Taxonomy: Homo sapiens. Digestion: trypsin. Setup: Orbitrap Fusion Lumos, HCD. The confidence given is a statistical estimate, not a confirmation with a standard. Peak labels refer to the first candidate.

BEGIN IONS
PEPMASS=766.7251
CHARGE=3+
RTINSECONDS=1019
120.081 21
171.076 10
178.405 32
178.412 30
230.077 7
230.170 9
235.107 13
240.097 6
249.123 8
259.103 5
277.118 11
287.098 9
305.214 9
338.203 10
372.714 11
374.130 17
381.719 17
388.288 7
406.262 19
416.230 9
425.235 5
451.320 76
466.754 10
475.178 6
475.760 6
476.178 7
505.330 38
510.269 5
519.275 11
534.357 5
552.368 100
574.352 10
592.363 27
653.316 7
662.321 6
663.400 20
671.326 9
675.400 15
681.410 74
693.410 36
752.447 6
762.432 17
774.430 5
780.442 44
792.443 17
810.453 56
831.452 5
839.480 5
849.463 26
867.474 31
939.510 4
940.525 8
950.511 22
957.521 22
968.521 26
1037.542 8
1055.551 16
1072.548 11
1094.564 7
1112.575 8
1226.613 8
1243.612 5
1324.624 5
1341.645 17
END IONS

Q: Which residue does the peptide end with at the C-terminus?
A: K = lysine.

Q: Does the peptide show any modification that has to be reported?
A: Yes. Mods: a TMTpro tag on the N-terminus and a TMTpro tag on K16.

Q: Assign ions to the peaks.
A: y1 = 451.320, y2 = 552.368, y3 = 681.410, y4 = 810.453, y5 = 957.521, y6 = 1072.548, y8 = 1243.612, b1 = 406.262, b2 = 505.330, b3 = 592.363, b4 = 693.410, b5 = 780.442, b6 = 867.474, b7 = 968.521, b8 = 1055.551, b9 = 1112.575, b10 = 1226.613, b11 = 1341.645, y2-H2O = 534.357, y3-H2O = 663.400, y4-H2O = 792.443, y5-H2O = 939.510, b3-H2O = 574.352, b4-H2O = 675.400, b5-H2O = 762.432, b6-H2O = 849.463, b7-H2O = 950.511, b8-H2O = 1037.542, b9-H2O = 1094.564, b11-NH3 = 1324.624, a5 = 752.447, a6 = 839.480, a7 = 940.525, internal-ND = 230.077, internal-FE-CO = 249.123, internal-SGN = 259.103, internal-FE = 277.118, internal-GND = 287.098, internal-SGND = 374.130, imm F = 120.081, cleaved tag = 305.214

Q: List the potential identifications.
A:
1. [TMTpro]-TVSTSSTSGNDFEETK[TMTpro], 0.99

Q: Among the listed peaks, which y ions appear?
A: y1, y2, y3, y4, y5, y6 and y8.

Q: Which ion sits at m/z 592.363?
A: Identity of m/z 592.363: b3 - the first 3 residues (TVS), charge 1+.

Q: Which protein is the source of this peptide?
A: Protein Shroom3 (SHROOM3, Q8TF72), residues 814 to 829.